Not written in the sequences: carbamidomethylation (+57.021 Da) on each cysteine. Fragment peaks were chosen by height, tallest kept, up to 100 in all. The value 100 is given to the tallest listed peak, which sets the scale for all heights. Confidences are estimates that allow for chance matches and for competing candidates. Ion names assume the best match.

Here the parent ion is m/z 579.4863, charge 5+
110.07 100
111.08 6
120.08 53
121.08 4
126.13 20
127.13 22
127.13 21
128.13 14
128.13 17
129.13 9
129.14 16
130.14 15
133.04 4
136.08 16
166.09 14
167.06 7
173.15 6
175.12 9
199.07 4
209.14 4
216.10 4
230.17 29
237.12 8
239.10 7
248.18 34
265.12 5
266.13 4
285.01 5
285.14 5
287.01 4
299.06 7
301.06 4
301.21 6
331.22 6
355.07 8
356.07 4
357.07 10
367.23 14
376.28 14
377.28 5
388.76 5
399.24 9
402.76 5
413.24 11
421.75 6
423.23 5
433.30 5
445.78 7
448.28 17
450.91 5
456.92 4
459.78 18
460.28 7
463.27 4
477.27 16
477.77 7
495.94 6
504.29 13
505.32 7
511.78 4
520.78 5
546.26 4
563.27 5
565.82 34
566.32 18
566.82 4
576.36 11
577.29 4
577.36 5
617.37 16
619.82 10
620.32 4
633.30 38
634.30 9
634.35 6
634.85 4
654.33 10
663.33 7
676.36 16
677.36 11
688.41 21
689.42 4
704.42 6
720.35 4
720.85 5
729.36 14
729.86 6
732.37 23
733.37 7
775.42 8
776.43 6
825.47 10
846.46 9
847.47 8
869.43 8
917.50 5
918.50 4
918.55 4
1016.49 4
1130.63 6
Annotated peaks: no assignments
Leading candidate: none found

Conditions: The sample analysed here came from Mus musculus. Sample conditions: strain: C57BL/6J; material: pancreatic islets. Fragment tolerance: 0.5 m/z.